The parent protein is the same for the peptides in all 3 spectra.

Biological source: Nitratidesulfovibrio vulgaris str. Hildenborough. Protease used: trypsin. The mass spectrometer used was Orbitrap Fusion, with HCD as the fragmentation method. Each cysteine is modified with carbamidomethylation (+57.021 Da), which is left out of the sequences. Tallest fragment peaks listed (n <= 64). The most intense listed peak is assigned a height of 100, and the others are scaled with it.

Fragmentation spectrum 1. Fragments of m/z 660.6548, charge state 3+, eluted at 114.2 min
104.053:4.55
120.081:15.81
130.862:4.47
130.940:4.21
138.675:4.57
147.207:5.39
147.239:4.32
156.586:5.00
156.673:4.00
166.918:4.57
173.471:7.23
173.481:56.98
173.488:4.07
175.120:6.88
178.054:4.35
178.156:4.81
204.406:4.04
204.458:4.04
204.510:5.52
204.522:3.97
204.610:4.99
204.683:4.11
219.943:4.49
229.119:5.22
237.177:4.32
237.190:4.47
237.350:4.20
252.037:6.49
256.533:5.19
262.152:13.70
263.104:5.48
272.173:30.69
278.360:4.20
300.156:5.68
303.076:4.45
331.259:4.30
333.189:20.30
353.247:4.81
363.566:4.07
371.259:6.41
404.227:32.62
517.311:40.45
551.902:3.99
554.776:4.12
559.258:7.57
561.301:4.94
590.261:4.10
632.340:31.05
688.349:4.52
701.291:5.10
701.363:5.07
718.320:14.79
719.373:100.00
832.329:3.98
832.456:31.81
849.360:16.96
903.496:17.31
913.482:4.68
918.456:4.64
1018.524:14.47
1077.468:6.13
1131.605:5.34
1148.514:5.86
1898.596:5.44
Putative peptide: FDAGQAGAMLDALSDLAASR
How sure: secure
Annotation:
104.053:4.55 imm(M)
120.081:15.81 imm(F)
130.862:4.47 ?
130.940:4.21 ?
138.675:4.57 ?
147.207:5.39 ?
147.239:4.32 ?
156.586:5.00 ?
156.673:4.00 ?
166.918:4.57 ?
173.471:7.23 ?
173.481:56.98 ?
173.488:4.07 ?
175.120:6.88 y1
178.054:4.35 ?
178.156:4.81 ?
204.406:4.04 ?
204.458:4.04 ?
204.510:5.52 ?
204.522:3.97 ?
204.610:4.99 ?
204.683:4.11 ?
219.943:4.49 ?
229.119:5.22 int LD
237.177:4.32 ?
237.190:4.47 ?
237.350:4.20 ?
252.037:6.49 ?
256.533:5.19 ?
262.152:13.70 y2
263.104:5.48 b2
272.173:30.69 ?
278.360:4.20 ?
300.156:5.68 int LDA
303.076:4.45 ?
331.259:4.30 ?
333.189:20.30 y3
353.247:4.81 ?
363.566:4.07 ?
371.259:6.41 ?
404.227:32.62 y4
517.311:40.45 y5
551.902:3.99 ?
554.776:4.12 ?
559.258:7.57 ?
561.301:4.94 ?
590.261:4.10 b6
632.340:31.05 y6
688.349:4.52 ?
701.291:5.10 b8-NH3
701.363:5.07 y7-H2O
718.320:14.79 b8
719.373:100.00 y7
832.329:3.98 b9-NH3
832.456:31.81 y8
849.360:16.96 b9
903.496:17.31 y9
913.482:4.68 ?
918.456:4.64 ?
1018.524:14.47 y10
1077.468:6.13 b11
1131.605:5.34 y11
1148.514:5.86 b12
1898.596:5.44 ?

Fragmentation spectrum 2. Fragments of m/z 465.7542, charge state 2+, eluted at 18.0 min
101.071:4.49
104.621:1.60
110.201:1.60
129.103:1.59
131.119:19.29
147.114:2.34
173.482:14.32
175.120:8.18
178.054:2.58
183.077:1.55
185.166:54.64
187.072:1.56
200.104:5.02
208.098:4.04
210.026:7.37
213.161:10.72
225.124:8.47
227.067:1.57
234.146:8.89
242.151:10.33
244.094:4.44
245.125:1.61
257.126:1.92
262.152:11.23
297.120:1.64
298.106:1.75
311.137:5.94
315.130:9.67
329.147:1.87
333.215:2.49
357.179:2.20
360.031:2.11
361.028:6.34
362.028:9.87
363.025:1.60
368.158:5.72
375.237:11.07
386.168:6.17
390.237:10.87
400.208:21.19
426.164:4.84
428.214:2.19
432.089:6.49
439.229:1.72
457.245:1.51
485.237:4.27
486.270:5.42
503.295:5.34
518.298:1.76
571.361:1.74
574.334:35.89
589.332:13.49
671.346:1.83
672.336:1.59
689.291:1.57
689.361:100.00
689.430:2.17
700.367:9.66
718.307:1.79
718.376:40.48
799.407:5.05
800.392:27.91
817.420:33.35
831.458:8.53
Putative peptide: IQDAQISR
How sure: secure
Annotation:
101.071:4.49 imm(Q)
104.621:1.60 ?
110.201:1.60 ?
129.103:1.59 ?
131.119:19.29 ?
147.114:2.34 ?
173.482:14.32 ?
175.120:8.18 y1
178.054:2.58 ?
183.077:1.55 ?
185.166:54.64 ?
187.072:1.56 int DA
200.104:5.02 int AQ
208.098:4.04 ?
210.026:7.37 ?
213.161:10.72 ?
225.124:8.47 b2-NH3
227.067:1.57 ?
234.146:8.89 ?
242.151:10.33 b2
244.094:4.44 int QD
245.125:1.61 y2-NH3
257.126:1.92 ?
262.152:11.23 y2
297.120:1.64 ?
298.106:1.75 ?
311.137:5.94 ?
315.130:9.67 int QDA
329.147:1.87 ?
333.215:2.49 ?
357.179:2.20 b3
360.031:2.11 ?
361.028:6.34 ?
362.028:9.87 ?
363.025:1.60 ?
368.158:5.72 ?
375.237:11.07 y3
386.168:6.17 ?
390.237:10.87 ?
400.208:21.19 y7-H2O^2
426.164:4.84 ?
428.214:2.19 b4
432.089:6.49 ?
439.229:1.72 ?
457.245:1.51 prec-NH3^2
485.237:4.27 ?
486.270:5.42 y4-NH3
503.295:5.34 y4
518.298:1.76 ?
571.361:1.74 ?
574.334:35.89 y5
589.332:13.49 ?
671.346:1.83 y6-H2O
672.336:1.59 y6-NH3
689.291:1.57 ?
689.361:100.00 y6
689.430:2.17 ?
700.367:9.66 ?
718.307:1.79 ?
718.376:40.48 ?
799.407:5.05 y7-H2O
800.392:27.91 y7-NH3
817.420:33.35 y7
831.458:8.53 ?
Probably co-isolated: VIEAQGVSK/2 at m/z 465.77, with 147.11 [y1]; 213.16 [b2]; 234.15 [y2]; 333.22 [y3]; 390.24 [y4]; 518.30 [y5]; 589.33 [y6]; 718.38 [y7]; 831.46 [y8]

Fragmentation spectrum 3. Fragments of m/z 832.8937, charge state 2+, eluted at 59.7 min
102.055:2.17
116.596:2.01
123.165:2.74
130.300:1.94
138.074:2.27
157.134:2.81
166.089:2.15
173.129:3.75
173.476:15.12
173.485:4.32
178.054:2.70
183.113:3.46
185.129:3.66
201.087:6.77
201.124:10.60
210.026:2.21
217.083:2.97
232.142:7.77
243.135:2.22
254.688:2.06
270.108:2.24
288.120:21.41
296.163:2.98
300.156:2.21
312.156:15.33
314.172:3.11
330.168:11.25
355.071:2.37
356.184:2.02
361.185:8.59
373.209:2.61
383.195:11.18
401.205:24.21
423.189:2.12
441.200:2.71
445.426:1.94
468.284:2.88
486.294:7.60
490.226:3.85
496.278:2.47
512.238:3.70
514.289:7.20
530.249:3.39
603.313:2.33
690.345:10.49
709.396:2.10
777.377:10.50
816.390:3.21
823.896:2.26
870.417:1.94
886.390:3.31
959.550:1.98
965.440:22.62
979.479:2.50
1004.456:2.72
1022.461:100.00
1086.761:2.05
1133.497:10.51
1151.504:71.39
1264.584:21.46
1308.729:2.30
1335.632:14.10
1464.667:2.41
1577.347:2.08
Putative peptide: LSEALEGMGSSLEEGR
How sure: secure
Annotation:
102.055:2.17 imm(E)
116.596:2.01 ?
123.165:2.74 ?
130.300:1.94 ?
138.074:2.27 ?
157.134:2.81 int AL-CO
166.089:2.15 ?
173.129:3.75 a2
173.476:15.12 ?
173.485:4.32 ?
178.054:2.70 ?
183.113:3.46 b2-H2O
185.129:3.66 int AL
201.087:6.77 int EA
201.124:10.60 b2
210.026:2.21 ?
217.083:2.97 int SE
232.142:7.77 y2
243.135:2.22 int LE
254.688:2.06 ?
270.108:2.24 int SEA-H2O
288.120:21.41 int SEA
296.163:2.98 int EAL-H2O
300.156:2.21 int LEG
312.156:15.33 b3-H2O
314.172:3.11 int EAL
330.168:11.25 b3
355.071:2.37 ?
356.184:2.02 ?
361.185:8.59 y3
373.209:2.61 a4
383.195:11.18 b4-H2O
401.205:24.21 b4
423.189:2.12 ?
441.200:2.71 ?
445.426:1.94 ?
468.284:2.88 ?
486.294:7.60 a5
490.226:3.85 y4
496.278:2.47 b5-H2O
512.238:3.70 ?
514.289:7.20 b5
530.249:3.39 ?
603.313:2.33 y5
690.345:10.49 y6
709.396:2.10 ?
777.377:10.50 y7
816.390:3.21 y8-H2O
823.896:2.26 prec-H2O^2
870.417:1.94 ?
886.390:3.31 ?
959.550:1.98 ?
965.440:22.62 y9
979.479:2.50 ?
1004.456:2.72 y10-H2O
1022.461:100.00 y10
1086.761:2.05 ?
1133.497:10.51 y11-H2O
1151.504:71.39 y11
1264.584:21.46 y12
1308.729:2.30 ?
1335.632:14.10 y13
1464.667:2.41 y14
1577.347:2.08 ?

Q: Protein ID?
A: YicC family protein (DVU_0898, Q72DN1).

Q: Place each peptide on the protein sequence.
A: FDAGQAGAMLDALSDLAASR (80-99), LSEALEGMGSSLEEGR (191-206), IQDAQISR (266-273).

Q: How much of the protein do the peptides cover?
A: 15% (44 of 293 residues).